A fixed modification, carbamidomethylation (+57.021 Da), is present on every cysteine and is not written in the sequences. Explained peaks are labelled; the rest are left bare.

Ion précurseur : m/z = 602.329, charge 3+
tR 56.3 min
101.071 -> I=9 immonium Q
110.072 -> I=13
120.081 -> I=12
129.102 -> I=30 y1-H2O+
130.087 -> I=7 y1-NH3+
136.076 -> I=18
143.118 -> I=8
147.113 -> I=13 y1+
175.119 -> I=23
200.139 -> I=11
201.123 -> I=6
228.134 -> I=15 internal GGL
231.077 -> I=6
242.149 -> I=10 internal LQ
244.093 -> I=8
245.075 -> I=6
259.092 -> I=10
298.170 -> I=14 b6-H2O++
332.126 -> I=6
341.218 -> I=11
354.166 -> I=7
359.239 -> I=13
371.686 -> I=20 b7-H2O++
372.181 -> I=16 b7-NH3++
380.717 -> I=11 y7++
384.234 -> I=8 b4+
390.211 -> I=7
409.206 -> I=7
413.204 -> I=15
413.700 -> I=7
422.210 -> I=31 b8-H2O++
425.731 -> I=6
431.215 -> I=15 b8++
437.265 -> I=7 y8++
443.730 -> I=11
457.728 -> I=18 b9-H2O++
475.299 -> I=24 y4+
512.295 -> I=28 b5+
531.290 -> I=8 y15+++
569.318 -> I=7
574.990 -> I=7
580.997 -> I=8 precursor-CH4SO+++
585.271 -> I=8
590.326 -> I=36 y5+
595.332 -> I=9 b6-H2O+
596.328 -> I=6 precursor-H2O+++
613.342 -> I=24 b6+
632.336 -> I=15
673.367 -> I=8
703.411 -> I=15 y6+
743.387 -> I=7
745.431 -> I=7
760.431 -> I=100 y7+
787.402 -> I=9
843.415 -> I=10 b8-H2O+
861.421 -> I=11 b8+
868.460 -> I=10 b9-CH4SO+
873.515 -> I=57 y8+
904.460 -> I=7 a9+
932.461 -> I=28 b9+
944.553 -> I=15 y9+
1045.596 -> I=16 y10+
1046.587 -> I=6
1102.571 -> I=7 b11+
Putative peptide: RGGLQTM(ox)TALGIDTARK (prob. 0.99)
Modifications: oxidation on M7
Chemical formula: C74H133N25O25S
Theoretical neutral mass: 1803.9625 Da
Bond coverage: 12 of 16
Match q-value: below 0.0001
Protein's organism: Mus musculus
Precursor neutral mass: 1803.965 Da
Order taken from the database: R1-G2, G3-L4, T14-R16

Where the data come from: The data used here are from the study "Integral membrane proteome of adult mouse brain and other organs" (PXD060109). Material from Mus musculus was analysed. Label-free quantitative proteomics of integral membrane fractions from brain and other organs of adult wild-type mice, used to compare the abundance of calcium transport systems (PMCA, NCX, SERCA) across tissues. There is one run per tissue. Sample details: genotype: wild type; material: lung; extract: integral membrane fraction (carbonate-extracted); time: adult. Enzymatic digestion was performed using trypsin.